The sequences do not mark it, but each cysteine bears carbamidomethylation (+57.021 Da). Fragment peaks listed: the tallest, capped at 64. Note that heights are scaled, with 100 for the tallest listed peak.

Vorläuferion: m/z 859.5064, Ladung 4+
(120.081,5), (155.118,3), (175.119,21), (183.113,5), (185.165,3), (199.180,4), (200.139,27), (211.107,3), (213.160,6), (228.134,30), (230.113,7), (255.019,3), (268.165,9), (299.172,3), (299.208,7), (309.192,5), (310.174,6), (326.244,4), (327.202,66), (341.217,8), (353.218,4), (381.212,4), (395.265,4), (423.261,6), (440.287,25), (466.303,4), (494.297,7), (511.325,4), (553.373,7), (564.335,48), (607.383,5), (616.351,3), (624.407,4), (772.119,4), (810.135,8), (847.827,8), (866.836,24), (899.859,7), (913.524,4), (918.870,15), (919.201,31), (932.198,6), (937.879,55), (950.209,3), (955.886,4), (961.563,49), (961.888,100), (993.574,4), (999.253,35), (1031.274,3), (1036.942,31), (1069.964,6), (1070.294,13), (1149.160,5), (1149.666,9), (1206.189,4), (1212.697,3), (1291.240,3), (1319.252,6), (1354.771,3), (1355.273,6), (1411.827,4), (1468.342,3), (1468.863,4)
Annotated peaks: 175.119: y1, 185.165: internal LV-CO, 200.139: a2, 211.107: b2-NH3, 213.160: internal LV, 228.134: b2, 299.172: internal IAGG, 299.208: a3, 309.192: b3-H2O, 310.174: b3-NH3, 326.244: internal LVL, 327.202: b3, 423.261: b4-NH3, 440.287: b4, 553.373: b5, 564.335: y9^2+, 607.383: b6-NH3, 616.351: y5, 624.407: b6, 772.119: y20^3+, 810.135: y21^3+, 847.827: y22^3+, 866.836: y23^3+, 899.859: y24^3+, 918.870: y25^3+, 919.201: y25^3+ isotope, 937.879: y26^3+, 999.253: y28^3+, 1036.942: y29^3+, 1069.964: y30^3+, 1070.294: y30^3+ isotope, 1149.160: y20-NH3^2+, 1149.666: y20-NH3^2+ isotope, 1206.189: y21-NH3^2+, 1291.240: y23-NH3^2+
Best match: NLVLIAGGVGINPLLSILRHAADLLREQANKR
Match probability: 0.90
Modifications: none; Formula: C152H264N48O42; Monoisotopic mass: 3433.9998 Da; Precursor mass error: -1.0 ppm; Share of listed intensity explained: 66%

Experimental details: Derived from Homo sapiens. The digestion used trypsin. Fragment ions were generated by HCD.